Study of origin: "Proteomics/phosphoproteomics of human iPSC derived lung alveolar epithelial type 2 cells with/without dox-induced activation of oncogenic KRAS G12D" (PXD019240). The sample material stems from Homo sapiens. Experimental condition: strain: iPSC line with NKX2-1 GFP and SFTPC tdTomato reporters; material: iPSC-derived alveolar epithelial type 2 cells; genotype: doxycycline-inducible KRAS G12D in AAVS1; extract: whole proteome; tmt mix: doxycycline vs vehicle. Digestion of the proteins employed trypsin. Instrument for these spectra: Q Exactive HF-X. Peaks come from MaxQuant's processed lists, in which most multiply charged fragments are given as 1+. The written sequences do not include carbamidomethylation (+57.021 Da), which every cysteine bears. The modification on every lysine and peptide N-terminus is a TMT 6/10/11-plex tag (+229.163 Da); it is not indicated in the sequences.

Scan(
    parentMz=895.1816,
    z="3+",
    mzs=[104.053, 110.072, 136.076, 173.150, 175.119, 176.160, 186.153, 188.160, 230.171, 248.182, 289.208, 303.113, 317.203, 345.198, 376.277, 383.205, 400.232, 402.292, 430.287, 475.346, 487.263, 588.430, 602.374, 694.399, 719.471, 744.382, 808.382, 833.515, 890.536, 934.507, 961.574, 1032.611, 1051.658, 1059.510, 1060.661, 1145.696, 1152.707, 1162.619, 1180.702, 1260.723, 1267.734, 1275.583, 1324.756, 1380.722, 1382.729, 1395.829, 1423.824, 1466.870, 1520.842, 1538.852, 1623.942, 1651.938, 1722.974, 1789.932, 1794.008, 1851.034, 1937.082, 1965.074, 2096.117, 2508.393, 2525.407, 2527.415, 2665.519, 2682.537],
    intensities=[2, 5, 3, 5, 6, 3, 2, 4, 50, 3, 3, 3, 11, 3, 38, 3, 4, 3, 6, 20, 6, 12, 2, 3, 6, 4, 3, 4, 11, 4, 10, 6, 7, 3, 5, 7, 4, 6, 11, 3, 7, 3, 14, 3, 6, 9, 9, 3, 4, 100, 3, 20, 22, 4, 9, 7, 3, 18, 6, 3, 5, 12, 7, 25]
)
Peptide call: SLTYKESGVDIAAGNMLVK
ID confidence: 99%
Alternatives: none close
Modified residues: only the fixed ones
Precursor mass error: -0.2 ppm
Explained intensity: 76%
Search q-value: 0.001
Protein: Trifunctional purine biosynthetic protein adenosine-3 (GART, P22102)
Neutral mass: 2682.523 Da
Residues the ladder does not order: T3-Y4
What each peak is:
y1 376.277
y2 475.346
y3 588.430
y4 719.471
y5 833.515
y6 890.536
y7 961.574
y8 1032.611
y9 1145.696
y10 1260.723
b1 317.203
b2 430.287
b4 694.399
b5 1051.658
b6 1180.702
b7 1267.734
b8 1324.756
b9 1423.824
b10 1538.852
b11 1651.938
b12 1722.974
b13 1794.008
b14 1851.034
b15 1965.074
b16 2096.117
b10-H2O 1520.842
a1 289.208
a2 402.292
a6 1152.707
a9 1395.829
a11 1623.942
a15 1937.082
internal GNM 303.113
Imm-M 104.053
Imm-Y 136.076
whole tag 230.171